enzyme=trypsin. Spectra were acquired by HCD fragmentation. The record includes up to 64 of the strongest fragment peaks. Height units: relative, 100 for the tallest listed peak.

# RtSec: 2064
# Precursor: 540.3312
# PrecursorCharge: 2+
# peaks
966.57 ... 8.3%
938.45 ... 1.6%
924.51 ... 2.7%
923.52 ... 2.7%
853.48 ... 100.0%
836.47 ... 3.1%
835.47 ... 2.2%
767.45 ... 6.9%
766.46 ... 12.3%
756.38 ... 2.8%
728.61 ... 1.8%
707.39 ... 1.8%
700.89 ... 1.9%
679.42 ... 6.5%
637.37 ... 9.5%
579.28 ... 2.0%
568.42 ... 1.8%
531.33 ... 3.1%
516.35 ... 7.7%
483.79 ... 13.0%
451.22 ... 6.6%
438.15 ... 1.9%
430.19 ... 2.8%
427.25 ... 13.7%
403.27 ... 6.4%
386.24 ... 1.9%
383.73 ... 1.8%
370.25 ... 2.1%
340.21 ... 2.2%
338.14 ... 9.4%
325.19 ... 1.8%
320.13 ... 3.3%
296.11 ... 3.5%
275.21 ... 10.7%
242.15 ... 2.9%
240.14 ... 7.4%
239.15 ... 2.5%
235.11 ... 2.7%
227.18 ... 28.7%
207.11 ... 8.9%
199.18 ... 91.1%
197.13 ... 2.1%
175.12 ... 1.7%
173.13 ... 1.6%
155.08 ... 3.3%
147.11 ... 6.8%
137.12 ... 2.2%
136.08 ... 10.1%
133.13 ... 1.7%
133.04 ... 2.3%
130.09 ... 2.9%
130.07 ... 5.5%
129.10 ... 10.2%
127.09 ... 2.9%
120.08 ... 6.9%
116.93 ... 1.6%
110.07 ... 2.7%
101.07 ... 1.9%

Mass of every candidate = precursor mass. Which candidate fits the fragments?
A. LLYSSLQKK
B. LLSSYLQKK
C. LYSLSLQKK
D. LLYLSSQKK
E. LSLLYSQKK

It is B, LLSSYLQKK. Match counts for b and y ions: 9 for A, 12 for B, 6 for C, 8 for D and 6 for E.

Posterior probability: 0.99
Identified fragments:
Imm-Q 101.07
y1-H2O 129.10
y1-NH3 130.09
Imm-Y 136.08
y1 147.11
a2 199.18
b2 227.18
LQ internal 242.15
y2 275.21
SSY-H2O internal 320.13
SSY internal 338.14
y5^2 340.21
LQK internal 370.25
y6^2 383.73
y3-NH3 386.24
y3 403.27
y7^2 427.25
LSSY internal 451.22
y8^2 483.79
y4 516.35
precursor-H2O^2 531.33
y5 679.42
y6 766.46
y7-H2O 835.47
y7-NH3 836.47
y7 853.48
y8 966.57